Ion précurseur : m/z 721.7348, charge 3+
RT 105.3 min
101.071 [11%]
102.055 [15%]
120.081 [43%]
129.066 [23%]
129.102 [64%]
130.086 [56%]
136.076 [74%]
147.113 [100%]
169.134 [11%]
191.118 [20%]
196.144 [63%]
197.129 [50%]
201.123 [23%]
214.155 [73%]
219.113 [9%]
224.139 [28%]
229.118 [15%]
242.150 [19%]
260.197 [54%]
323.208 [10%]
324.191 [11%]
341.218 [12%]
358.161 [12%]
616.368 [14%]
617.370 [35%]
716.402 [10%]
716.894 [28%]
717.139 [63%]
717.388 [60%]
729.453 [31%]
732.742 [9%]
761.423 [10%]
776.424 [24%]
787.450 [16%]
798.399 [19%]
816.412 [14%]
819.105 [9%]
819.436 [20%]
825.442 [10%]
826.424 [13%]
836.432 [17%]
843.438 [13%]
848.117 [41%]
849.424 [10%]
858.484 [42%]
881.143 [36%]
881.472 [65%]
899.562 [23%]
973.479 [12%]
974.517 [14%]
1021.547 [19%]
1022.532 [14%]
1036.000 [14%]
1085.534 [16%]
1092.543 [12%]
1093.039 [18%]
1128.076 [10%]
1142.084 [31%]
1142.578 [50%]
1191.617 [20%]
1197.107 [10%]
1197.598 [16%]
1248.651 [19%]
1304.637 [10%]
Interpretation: DAIRLFAAYNEGIINLLEK
Posterior probability: 0.90
Mods: none | Molecular formula: C99H159N25O29 | Share of listed intensity explained: 30% | Cleavages seen: 7 of 18 | Protein match: Phosphatidylinositol-binding clathrin assembly protein (Picalm, Q7M6Y3) | Location: 203-221 | Precursor neutral mass: 2162.183 Da
Peak annotations: y1 = 147.113; y5 = 616.368; y6 = 729.453; y8 = 899.562; b7 = 787.450; b8 = 858.484; b9 = 1021.547; y1-H2O = 129.102; y1-NH3 = 130.086; b12-NH3 = 1304.637; IIN internal = 341.218; imm E = 102.055; imm F = 120.081; imm Y = 136.076

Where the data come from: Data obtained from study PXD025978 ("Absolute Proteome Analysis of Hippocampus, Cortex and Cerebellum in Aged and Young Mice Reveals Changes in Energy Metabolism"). The sample analysed here came from Mus musculus. Experimental condition: strain: C57BL/10J; extract: SDS lysate, MED FASP LysC and trypsin digest. The protein sample was treated with trypsin for digestion. Instrument used: Q Exactive HF. Fragmentation used: HCD.